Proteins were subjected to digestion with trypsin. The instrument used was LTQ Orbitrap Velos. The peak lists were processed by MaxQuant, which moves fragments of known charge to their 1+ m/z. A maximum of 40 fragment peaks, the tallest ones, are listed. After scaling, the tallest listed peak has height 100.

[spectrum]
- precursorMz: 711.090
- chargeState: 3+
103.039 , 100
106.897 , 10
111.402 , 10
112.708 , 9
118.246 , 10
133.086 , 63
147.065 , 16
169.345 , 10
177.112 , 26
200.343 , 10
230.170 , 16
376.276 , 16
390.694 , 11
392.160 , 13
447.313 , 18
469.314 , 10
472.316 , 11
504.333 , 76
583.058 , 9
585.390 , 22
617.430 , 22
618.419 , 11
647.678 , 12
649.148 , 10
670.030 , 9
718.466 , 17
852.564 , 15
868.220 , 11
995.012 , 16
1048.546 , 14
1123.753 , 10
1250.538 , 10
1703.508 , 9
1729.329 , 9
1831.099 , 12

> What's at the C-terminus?
Lysine, written K.

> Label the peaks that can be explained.
376.276 y1 +K(+229.16)
447.313 y2 +A
504.333 y3 +G
617.430 y4 +I
718.466 y5 +T
472.316 b2 +NK(+229.16)
585.390 b3 +L
852.564 b6 +PGL
1048.546 y8-NH3
230.170 cleaved tag

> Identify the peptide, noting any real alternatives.
NK(+229.16)LPGLITSMETIGAK(+229.16)
Confidence in the match: 0.99
Also possible: nothing close

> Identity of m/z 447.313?
Peak m/z 447.313 -> y2: the last 2 residues (AK), charge 1+.